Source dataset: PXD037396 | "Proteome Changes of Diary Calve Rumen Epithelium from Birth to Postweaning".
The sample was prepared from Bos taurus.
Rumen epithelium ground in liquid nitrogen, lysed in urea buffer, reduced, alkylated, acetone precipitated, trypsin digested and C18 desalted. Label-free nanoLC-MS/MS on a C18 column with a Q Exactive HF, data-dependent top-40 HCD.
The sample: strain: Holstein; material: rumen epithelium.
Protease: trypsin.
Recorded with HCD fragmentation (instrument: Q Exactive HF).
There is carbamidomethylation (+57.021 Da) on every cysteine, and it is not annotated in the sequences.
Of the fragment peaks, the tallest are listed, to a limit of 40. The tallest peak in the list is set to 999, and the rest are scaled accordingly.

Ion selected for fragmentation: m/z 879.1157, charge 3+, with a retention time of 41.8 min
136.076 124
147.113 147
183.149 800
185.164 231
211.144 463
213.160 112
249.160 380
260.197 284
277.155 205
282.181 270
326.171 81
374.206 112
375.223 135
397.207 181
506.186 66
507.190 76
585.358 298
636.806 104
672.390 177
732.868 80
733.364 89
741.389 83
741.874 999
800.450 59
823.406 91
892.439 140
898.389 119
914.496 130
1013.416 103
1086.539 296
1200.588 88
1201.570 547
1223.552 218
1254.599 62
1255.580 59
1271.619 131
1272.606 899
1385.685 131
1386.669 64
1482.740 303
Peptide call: IVTDSQTNEGVLCVVKPLNYEEK (confidence 0.60) or something unlisted (confidence 0.40)
Measured neutral mass: 2634.325 Da
Peak identities: imm Y = 136.076, y1 = 147.113, a2 = 185.164, b2 = 213.160, y7 = 892.439